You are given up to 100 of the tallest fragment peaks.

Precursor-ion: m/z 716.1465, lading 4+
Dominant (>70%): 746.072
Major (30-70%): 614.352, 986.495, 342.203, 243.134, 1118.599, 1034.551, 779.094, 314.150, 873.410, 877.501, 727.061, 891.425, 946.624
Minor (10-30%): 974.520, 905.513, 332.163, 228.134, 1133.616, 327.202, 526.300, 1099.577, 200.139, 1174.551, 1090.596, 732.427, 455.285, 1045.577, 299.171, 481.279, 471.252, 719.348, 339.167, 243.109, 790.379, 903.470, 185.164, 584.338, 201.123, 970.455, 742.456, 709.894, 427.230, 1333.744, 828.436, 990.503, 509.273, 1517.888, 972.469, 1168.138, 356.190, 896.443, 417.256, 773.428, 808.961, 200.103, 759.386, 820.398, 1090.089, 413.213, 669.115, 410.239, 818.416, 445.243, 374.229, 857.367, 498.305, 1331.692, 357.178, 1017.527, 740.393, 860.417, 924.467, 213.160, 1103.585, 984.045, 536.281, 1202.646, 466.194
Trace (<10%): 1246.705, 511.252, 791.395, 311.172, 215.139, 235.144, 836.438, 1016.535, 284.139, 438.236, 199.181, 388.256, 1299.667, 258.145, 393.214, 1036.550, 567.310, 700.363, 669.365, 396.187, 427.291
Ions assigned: 258.15 = y2-NH3, 299.17 = b3, 327.20 = internal-NLV, 342.20 = internal-LVE, 356.19 = internal-QNL, 388.26 = y3, 396.19 = b4-NH3, 413.21 = b4, 427.23 = internal-AQNL, 445.24 = y11(3+), 498.31 = a5, 509.27 = b5-NH3, 526.30 = b5, 567.31 = y9(2+), 614.35 = y5, 727.06 = y19(3+), 742.46 = y6, 746.07 = y20(3+), 779.09 = y21(3+), 808.96 = y14(2+), 877.50 = y15(2+), 905.51 = y7, 984.05 = y17(2+), 990.50 = b10-H2O, 1016.54 = y8-H2O, 1017.53 = y8-NH3, 1034.55 = y8, 1090.09 = y19(2+), 1090.60 = y19(2+) iso1, 1118.60 = y20(2+), 1133.62 = y9, 1168.14 = y21(2+), 1246.71 = y10, 1333.74 = y11
Interpretation: VAQNLVGPDNVHVALSLVEYKPELQK selected as M+1
Confidence in the match: good
Molecular formula: C129H210N34O39
Monoisotopic mass: 2859.5494 Da
Intensity explained: 43%
Bonds covered: 16 of 25
Taxon: Homo sapiens
Precursor neutral mass: 2860.557 Da (M+1 peak)
Residues the ladder does not order: V1-Q3, P8-D9, N10-V11, V13-L15, P22-E23, L24-K26

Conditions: The specimen is from Homo sapiens. Sample details: material: cell lysate tryptic digest; method: 1D RP UHPLC-MS/MS, 240 min gradient. The proteins were cleaved with trypsin. Spectra were acquired by HCD fragmentation.